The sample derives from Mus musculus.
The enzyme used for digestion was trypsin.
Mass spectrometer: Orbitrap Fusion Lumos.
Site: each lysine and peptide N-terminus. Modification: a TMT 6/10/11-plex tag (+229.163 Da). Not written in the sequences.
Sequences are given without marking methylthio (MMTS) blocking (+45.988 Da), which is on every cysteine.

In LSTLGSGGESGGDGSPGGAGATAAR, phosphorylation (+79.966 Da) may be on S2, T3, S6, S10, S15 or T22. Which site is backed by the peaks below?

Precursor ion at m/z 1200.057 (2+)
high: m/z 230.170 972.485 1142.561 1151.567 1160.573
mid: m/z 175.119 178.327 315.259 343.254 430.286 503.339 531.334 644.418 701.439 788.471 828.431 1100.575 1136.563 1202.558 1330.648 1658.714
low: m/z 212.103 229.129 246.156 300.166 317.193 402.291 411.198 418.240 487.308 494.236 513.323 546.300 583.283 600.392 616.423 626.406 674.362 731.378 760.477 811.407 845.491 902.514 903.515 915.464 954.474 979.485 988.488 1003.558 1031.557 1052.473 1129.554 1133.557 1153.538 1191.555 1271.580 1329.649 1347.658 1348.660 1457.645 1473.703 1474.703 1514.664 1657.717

The observation of b6 at 788.471, b7 at 845.491 and b9 at 1031.557 is consistent with S10 and inconsistent with S6. S10, not S15, is consistent with y11 at 915.464 and y12 at 972.485. S10 accounts for b3 at 531.334, b4 at 644.418 and b5 at 701.439, which T3 cannot do. S10 is the site: LSTLGSGGES(+79.97)GGDGSPGGAGATAAR.

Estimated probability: 95%
Annotated peaks: 175.119 = y1; 212.103 = internal PGG; 229.129 = y2-17; 230.170 = intact tag; 246.156 = y2; 300.166 = y3-17; 315.259 = a1; 317.193 = y3; 343.254 = b1; 402.291 = a2; 411.198 = internal PGGAGA; 418.240 = y4; 430.286 = b2; 503.339 = a3; 513.323 = b3-18; 531.334 = b3; 546.300 = y6; 616.423 = a4; 626.406 = b4-18; 644.418 = b4; 674.362 = y8; 701.439 = b5; 731.378 = y9; 760.477 = a6; 788.471 = b6; 811.407 = y10-17; 828.431 = y10; 845.491 = b7; 902.514 = b8; 903.515 = b8 M+1; 915.464 = y11; 954.474 = y12-18; 972.485 = y12; 1003.558 = a9; 1031.557 = b9; 1100.575 = b10-98; 1329.649 = b13-98; 1473.703 = b15-98; 1474.703 = b15-98 M+1; 1657.717 = y21-98